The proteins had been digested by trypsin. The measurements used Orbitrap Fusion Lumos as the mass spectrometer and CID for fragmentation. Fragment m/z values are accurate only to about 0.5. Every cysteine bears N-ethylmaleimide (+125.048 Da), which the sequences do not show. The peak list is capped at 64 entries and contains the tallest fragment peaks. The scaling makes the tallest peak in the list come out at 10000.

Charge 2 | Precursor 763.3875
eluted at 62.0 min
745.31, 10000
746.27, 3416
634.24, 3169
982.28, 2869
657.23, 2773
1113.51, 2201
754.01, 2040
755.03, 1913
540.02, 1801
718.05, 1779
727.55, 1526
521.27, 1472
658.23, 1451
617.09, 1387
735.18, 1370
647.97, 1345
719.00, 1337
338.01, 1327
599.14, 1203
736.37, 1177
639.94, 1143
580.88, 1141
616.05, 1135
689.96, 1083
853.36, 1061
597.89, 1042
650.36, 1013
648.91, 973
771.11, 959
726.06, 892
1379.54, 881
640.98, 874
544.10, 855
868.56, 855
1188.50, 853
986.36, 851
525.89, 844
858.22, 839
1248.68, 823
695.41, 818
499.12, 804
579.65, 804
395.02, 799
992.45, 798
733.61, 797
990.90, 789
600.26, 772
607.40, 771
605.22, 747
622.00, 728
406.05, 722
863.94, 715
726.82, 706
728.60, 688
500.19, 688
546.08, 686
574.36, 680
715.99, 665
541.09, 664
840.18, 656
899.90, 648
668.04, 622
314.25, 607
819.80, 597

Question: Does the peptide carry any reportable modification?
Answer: None.

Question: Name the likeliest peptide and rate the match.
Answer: VLTVMNLSQSDYR (confidence 0.99)

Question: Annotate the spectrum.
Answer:
- 338.01: y2
- 540.02: y4
- 668.04: y5
- 982.28: y8
- 657.23: y11++
- 314.25: b3
- 544.10: b5
- 658.23: b6
- 858.22: b8
- 986.36: b9
- 1188.50: b11
- 395.02: b4-H2O
- 840.18: b8-H2O
- 541.09: y4 M+1

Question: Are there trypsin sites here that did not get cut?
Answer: There are none.